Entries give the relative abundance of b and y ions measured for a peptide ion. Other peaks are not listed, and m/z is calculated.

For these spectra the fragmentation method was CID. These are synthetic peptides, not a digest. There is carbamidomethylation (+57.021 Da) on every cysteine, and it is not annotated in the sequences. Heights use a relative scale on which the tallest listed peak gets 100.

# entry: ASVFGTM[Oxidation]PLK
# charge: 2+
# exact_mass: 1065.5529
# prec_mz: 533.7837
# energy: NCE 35
147.113 [0.1][y1] 159.076 [1.3][b2] 258.145 [11.8][b3]
260.197 [0.8][y2] 303.170 [0.1][y5 2+] 357.250 [27.8][y3]
405.213 [26.6][b4] 405.215 [26.6][y7 2+] 454.749 [72.9][y8 2+]
462.235 [4.0][b5] 498.265 [4.1][y9 2+] 504.285 [9.0][y4]
563.282 [1.8][b6] 605.333 [17.4][y5] 662.354 [88.6][y6]
710.318 [11.5][b7] 807.371 [0.4][b8] 809.423 [100.0][y7]
908.491 [8.9][y8] 920.455 [20.4][b9] 995.523 [0.3][y9]
//

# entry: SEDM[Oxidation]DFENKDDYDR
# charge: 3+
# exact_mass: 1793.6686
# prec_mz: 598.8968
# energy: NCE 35
175.119 [0.4][y1] 217.082 [5.7][b2] 227.108 [0.1][y3 2+]
290.146 [0.3][y2] 332.109 [1.6][b3] 342.135 [0.1][y5 2+]
406.183 [1.7][y6 2+] 453.209 [2.9][y3] 463.204 [6.8][y7 2+]
479.144 [1.1][b4] 527.725 [2.4][y8 2+] 556.714 [0.4][b9 2+]
568.236 [2.9][y4] 601.260 [0.2][y9 2+] 614.227 [0.9][b10 2+]
658.773 [6.8][y10 2+] 671.741 [1.7][b11 2+] 683.263 [5.6][y5]
732.291 [11.0][y11 2+] 741.240 [1.1][b6] 753.272 [0.1][b12 2+]
789.804 [100.0][y12 2+] 810.786 [2.3][b13 2+] 811.358 [2.3][y6]
854.326 [2.0][y13 2+] 870.282 [1.3][b7] 925.401 [0.7][y7]
984.325 [0.5][b8] 1054.444 [0.2][y8] 1112.420 [0.1][b9]
1201.512 [0.1][y9] 1316.539 [0.1][y10] 1342.474 [0.1][b11]
//

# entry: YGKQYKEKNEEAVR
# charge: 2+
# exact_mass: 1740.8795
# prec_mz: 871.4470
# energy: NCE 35
274.187 [2.3][y2] 345.224 [15.9][y3] 349.187 [9.9][b3]
474.267 [28.6][y4] 477.246 [37.9][b4] 513.274 [1.9][b8 2+]
603.310 [19.2][y5] 640.309 [19.3][b5] 697.357 [2.5][y11 2+]
717.353 [63.3][y6] 734.857 [3.1][b12 2+] 761.405 [41.8][y12 2+]
768.404 [12.5][b6] 784.391 [4.9][b13 2+] 789.915 [5.7][y13 2+]
845.448 [100.0][y7] 897.446 [17.1][b7] 974.490 [97.8][y8]
1025.542 [19.4][b8] 1102.585 [84.2][y9] 1139.584 [3.8][b9]
1265.648 [90.2][y10] 1268.627 [20.0][b10] 1393.707 [20.5][y11]
1397.670 [16.4][b11] 1468.707 [1.6][b12] 1567.775 [14.7][b13]
//

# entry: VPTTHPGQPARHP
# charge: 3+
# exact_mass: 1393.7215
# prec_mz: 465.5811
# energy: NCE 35
197.128 [9.8][b2] 253.130 [0.5][y2] 289.164 [16.2][y5 2+]
298.176 [0.8][b3] 317.171 [0.4][b6 2+] 345.682 [2.9][b7 2+]
353.193 [6.5][y6 2+] 381.704 [15.1][y7 2+] 399.224 [1.2][b4]
409.711 [28.6][b8 2+] 430.230 [63.3][y8 2+] 458.238 [0.4][b9 2+]
480.268 [4.6][y4] 498.760 [6.4][y9 2+] 536.283 [17.7][b5]
549.284 [11.9][y10 2+] 571.807 [0.7][b11 2+] 577.320 [33.4][y5]
599.807 [61.4][y11 2+] 633.336 [1.2][b6] 640.336 [35.4][b12 2+]
648.334 [100.0][y12 2+] 690.357 [2.2][b7] 705.379 [5.5][y6]
762.401 [7.8][y7] 818.416 [3.8][b8] 859.453 [1.7][y8]
986.505 [0.1][b10]
//

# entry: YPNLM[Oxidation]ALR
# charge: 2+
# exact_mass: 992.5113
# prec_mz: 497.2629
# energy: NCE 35
175.119 [5.1][y1] 261.123 [8.8][b2] 288.203 [5.7][y2]
310.183 [1.9][y5 2+] 359.240 [15.9][y3] 367.205 [5.9][y6 2+]
375.166 [4.7][b3] 415.731 [100.0][y7 2+] 488.250 [67.1][b4]
506.276 [14.2][y4] 619.360 [12.8][y5] 635.286 [3.0][b5]
706.323 [2.2][b6] 733.403 [32.7][y6] 819.407 [4.5][b7]
830.455 [6.9][y7]
//

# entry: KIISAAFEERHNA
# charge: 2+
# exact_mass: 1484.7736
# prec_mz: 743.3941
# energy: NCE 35
242.186 [3.2][b2] 341.157 [19.7][y3] 355.270 [10.6][b3]
366.226 [1.2][b7 2+] 378.175 [2.7][y6 2+] 442.302 [6.5][b4]
487.228 [2.8][y8 2+] 495.269 [5.2][b9 2+] 497.258 [38.5][y4]
513.340 [20.2][b5] 522.747 [8.7][y9 2+] 566.263 [17.5][y10 2+]
573.319 [4.1][b10 2+] 584.377 [64.9][b6] 622.805 [84.4][y11 2+]
626.300 [88.5][y5] 641.849 [70.7][b11 2+] 698.870 [100.0][b12 2+]
731.445 [18.3][b7] 755.343 [35.2][y6] 860.488 [26.0][b8]
902.411 [63.0][y7] 973.449 [91.1][y8] 989.530 [21.0][b9]
1044.486 [33.1][y9] 1131.518 [82.7][y10] 1145.631 [26.7][b10]
1244.602 [38.2][y11] 1282.690 [5.8][b11] 1357.686 [9.8][y12]
//

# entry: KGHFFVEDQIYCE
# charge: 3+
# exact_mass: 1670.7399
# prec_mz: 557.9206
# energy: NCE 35
162.095 [0.1][b3 2+] 186.124 [0.1][b2] 308.091 [13.5][y2]
309.163 [2.0][b5 2+] 323.183 [0.2][b3] 423.219 [0.9][b7 2+]
470.251 [1.3][b4] 471.154 [8.8][y3] 480.732 [1.1][b8 2+]
544.762 [5.4][b9 2+] 584.238 [1.2][y4] 601.304 [16.0][b10 2+]
617.319 [0.5][b5] 682.835 [63.8][b11 2+] 712.297 [0.9][y5]
716.388 [1.4][b6] 743.819 [0.5][y11 2+] 762.851 [100.0][b12 2+]
772.330 [1.6][y12 2+] 827.324 [0.4][y6] 845.430 [0.1][b7]
956.367 [0.2][y7] 960.457 [0.3][b8] 1055.435 [0.1][y8]
1088.516 [0.5][b9] 1201.600 [0.3][b10] 1202.503 [0.3][y9]
1364.663 [0.1][b11]
//

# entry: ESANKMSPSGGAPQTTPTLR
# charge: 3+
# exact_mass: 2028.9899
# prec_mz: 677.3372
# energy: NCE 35
195.129 [0.1][y3 2+] 217.082 [0.2][b2] 288.119 [1.4][b3]
288.203 [1.4][y2] 294.179 [0.3][y5 2+] 331.152 [0.8][b6 2+]
389.251 [1.5][y3] 402.162 [0.8][b4] 408.732 [0.6][y7 2+]
423.195 [0.9][b8 2+] 457.259 [100.0][y8 2+] 466.711 [0.9][b9 2+]
486.303 [20.0][y4] 492.777 [2.2][y9 2+] 495.221 [2.8][b10 2+]
521.288 [3.1][y10 2+] 523.732 [3.7][b11 2+] 530.257 [2.8][b5]
549.799 [2.5][y11 2+] 559.251 [22.6][b12 2+] 587.351 [11.6][y5]
593.315 [2.8][y12 2+] 607.777 [3.8][b13 2+] 641.841 [15.3][y13 2+]
661.297 [8.0][b6] 671.806 [1.6][b14 2+] 685.357 [1.6][y14 2+]
688.399 [15.5][y6] 722.330 [5.5][b15 2+] 748.329 [6.2][b7]
750.877 [4.5][y15 2+] 772.854 [4.0][b16 2+] 814.925 [1.4][y16 2+]
816.457 [6.0][y7] 821.380 [1.6][b17 2+] 845.382 [1.5][b8]
871.904 [4.8][b18 2+] 871.946 [4.8][y17 2+] 913.510 [45.3][y8]
928.446 [1.5][b19 2+] 932.414 [1.4][b9] 950.981 [1.5][y19 2+]
984.547 [0.6][y9] 989.436 [1.9][b10] 1041.569 [1.0][y10]
1046.457 [1.2][b11] 1098.590 [0.3][y11] 1117.494 [30.0][b12]
1185.622 [0.2][y12] 1214.547 [0.4][b13] 1282.675 [0.2][y13]
1342.606 [0.1][b14]
//

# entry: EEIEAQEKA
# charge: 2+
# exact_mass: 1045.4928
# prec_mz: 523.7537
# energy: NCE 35
218.150 [20.6][y2] 238.129 [1.7][y4 2+] 259.092 [12.7][b2]
338.169 [4.9][y6 2+] 347.193 [40.3][y3] 372.177 [10.4][b3]
394.711 [49.0][y7 2+] 475.251 [57.5][y4] 479.230 [100.0][b8 2+]
501.219 [30.1][b4] 546.288 [96.0][y5] 572.256 [4.0][b5]
675.331 [64.8][y6] 700.315 [6.2][b6] 788.415 [32.0][y7]
829.357 [31.5][b7] 917.457 [8.4][y8] 957.452 [1.0][b8]
//

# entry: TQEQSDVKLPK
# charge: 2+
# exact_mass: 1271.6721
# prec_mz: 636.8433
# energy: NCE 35
230.114 [24.1][b2] 244.166 [69.9][y2] 292.710 [5.6][y5 2+]
350.224 [3.4][y6 2+] 357.250 [24.6][y3] 359.156 [27.5][b3]
485.345 [34.2][y4] 487.215 [21.5][b4] 522.290 [26.4][y9 2+]
574.247 [26.0][b5] 584.413 [39.4][y5] 586.320 [13.6][y10 2+]
689.274 [26.1][b6] 699.440 [22.5][y6] 786.472 [51.6][y7]
788.342 [24.9][b7] 914.531 [43.1][y8] 916.437 [25.7][b8]
1029.521 [100.0][b9] 1043.573 [56.3][y9] 1126.574 [20.2][b10]
//

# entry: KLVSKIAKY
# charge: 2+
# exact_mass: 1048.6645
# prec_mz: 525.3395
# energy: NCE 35
182.081 [4.3][y1] 242.186 [6.0][b2] 310.176 [9.3][y2]
335.237 [0.2][b6 2+] 341.255 [5.1][b3] 355.216 [0.7][y6 2+]
381.213 [5.8][y3] 404.750 [3.1][y7 2+] 428.287 [8.0][b4]
434.803 [100.0][b8 2+] 461.292 [17.1][y8 2+] 494.297 [8.5][y4]
556.382 [4.3][b5] 622.392 [3.7][y5] 669.466 [5.1][b6]
709.424 [21.8][y6] 740.503 [25.2][b7] 808.493 [42.8][y7]
868.598 [5.0][b8] 921.577 [32.9][y8]
//